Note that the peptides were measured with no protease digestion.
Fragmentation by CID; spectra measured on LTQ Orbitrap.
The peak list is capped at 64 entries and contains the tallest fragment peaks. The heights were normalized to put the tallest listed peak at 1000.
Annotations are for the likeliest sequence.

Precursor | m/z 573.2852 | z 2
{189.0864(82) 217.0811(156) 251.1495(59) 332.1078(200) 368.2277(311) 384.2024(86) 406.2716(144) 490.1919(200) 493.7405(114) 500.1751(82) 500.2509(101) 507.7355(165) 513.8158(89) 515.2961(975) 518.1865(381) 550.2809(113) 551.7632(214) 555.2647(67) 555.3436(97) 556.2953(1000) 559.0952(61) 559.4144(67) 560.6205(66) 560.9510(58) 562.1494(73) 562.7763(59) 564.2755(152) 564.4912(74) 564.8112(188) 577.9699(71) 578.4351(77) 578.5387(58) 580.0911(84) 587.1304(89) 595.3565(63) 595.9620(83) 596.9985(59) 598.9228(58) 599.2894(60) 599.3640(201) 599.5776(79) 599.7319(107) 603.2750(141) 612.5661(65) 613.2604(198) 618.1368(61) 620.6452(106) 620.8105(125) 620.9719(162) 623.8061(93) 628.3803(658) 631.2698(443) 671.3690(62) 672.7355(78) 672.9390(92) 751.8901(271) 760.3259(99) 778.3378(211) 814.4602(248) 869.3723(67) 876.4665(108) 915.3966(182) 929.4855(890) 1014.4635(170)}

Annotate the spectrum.
368.2277: y3 | 515.2961: y4 | 628.3803: y5 | 814.4602: y6 | 929.4855: y7 | 217.0811: b2 | 332.1078: b3 | 518.1865: b4 | 631.2698: b5 | 778.3378: b6 | 915.3966: b7 | 1014.4635: b8 | 507.7355: b8++ | 500.1751: b4-H2O | 613.2604: b5-H2O | 760.3259: b6-H2O | 189.0864: a2 | 490.1919: a4 | 603.2750: a5 | 564.2755: precursor-H2O++ | 384.2024: FHV internal

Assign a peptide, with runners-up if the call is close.
SEDWIFHVL [0.99]